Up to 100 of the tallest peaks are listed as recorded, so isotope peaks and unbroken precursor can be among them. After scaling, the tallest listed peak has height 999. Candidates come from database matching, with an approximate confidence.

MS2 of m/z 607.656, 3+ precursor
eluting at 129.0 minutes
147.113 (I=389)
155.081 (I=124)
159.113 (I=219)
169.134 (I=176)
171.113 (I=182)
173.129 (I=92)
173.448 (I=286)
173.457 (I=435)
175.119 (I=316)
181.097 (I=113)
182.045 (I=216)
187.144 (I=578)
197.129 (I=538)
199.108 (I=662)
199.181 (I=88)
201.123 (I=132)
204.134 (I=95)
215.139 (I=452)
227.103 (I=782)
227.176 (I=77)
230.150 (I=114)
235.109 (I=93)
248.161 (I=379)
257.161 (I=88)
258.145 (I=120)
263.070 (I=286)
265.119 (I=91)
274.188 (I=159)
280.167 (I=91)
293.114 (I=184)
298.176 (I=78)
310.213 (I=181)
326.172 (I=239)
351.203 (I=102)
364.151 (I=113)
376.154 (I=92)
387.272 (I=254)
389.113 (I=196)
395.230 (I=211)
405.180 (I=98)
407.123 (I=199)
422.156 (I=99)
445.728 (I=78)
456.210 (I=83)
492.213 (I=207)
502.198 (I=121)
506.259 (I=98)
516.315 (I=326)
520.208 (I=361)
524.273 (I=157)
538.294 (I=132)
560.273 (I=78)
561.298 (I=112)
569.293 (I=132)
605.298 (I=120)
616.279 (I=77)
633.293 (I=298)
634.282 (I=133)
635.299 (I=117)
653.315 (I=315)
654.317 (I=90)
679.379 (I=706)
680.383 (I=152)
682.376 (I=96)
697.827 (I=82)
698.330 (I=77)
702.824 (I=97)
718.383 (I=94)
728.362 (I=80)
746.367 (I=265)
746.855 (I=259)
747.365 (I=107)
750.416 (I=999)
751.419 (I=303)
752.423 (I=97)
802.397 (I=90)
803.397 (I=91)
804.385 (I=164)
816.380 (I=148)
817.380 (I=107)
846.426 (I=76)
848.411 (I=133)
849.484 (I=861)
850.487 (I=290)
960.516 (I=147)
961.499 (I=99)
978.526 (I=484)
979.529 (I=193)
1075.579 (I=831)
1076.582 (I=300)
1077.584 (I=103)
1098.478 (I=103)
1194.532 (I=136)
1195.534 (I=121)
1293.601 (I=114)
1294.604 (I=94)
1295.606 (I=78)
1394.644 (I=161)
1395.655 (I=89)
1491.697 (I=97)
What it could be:
1. DM(+15.99)SGILLPEVAYELVR (0.99)
Modifications: oxidation on M2; Protein match: HMGL-like protein (oadA, D5RB19); Location: 175-190; Neutral mass: 1819.946 Da; Residues the ladder does not order: D1-M2, S3-G4
Identified fragments:
y1 175.12
y2 274.19
y3 387.27
y4 516.32
y5 679.38
y6 750.42
y7 849.48
y8 978.53
y9 1075.58
y9++ 538.29
b2 263.07
b4 407.12
b5 520.21
b6 633.29
y2-NH3 257.16
y8-H2O 960.52
y8-NH3 961.50
b4-H2O 389.11
b5-CH4SO 456.21
b5-H2O 502.20
b6-CH4SO 569.29
b7-CH4SO 682.38
b7-H2O 728.36
a5 492.21
a6 605.30
internal SGI 258.15
internal PEV 326.17
internal AYE 364.15
internal M(+15.99)SGI 405.18
internal PEVAY 560.27
y5 iso1 680.38
y6 iso1 751.42
y6 iso2 752.42
y7 iso1 850.49
y8 iso1 979.53
y9 iso1 1076.58
y9 iso2 1077.58

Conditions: Sample species: Fusobacterium nucleatum subsp. nucleatum ATCC 23726. Conditions of this sample: strain: ATCC 23726; material: cells; genome: NZ_CP028109.1. Digestion protease: trypsin. The fragmentation method was HCD, and the measurements were made on Orbitrap Fusion.